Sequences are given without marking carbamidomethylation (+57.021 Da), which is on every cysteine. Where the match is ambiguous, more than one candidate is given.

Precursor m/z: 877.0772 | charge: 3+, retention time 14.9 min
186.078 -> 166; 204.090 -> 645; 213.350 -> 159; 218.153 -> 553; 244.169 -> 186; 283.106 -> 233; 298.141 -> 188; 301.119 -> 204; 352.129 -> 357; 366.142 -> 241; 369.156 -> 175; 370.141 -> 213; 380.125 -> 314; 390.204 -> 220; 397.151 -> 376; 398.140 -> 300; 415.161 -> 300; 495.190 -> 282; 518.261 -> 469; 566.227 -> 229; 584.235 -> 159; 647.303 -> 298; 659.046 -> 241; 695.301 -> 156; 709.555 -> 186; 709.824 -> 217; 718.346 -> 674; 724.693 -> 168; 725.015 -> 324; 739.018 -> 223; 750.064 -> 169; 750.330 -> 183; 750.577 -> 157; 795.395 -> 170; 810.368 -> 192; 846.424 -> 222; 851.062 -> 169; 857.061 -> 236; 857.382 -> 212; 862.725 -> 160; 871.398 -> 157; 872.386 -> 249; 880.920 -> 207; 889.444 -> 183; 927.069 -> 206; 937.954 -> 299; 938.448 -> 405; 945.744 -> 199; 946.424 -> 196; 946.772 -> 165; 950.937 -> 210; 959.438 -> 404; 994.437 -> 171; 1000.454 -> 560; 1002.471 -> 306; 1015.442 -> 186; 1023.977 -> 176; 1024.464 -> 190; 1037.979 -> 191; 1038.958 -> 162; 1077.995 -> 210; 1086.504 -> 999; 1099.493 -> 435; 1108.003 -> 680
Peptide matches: unassigned
Observed mass: 2628.210 Da

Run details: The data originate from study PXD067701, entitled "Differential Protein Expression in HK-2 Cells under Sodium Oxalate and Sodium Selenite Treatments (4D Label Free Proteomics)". This sample is of Homo sapiens origin. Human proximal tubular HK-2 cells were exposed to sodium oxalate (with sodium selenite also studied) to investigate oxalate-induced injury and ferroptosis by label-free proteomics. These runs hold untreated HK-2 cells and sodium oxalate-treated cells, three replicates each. Recorded for this sample: strain: HK-2; material: cells. Digested with trypsin. Recorded with HCD fragmentation (instrument: Q Exactive).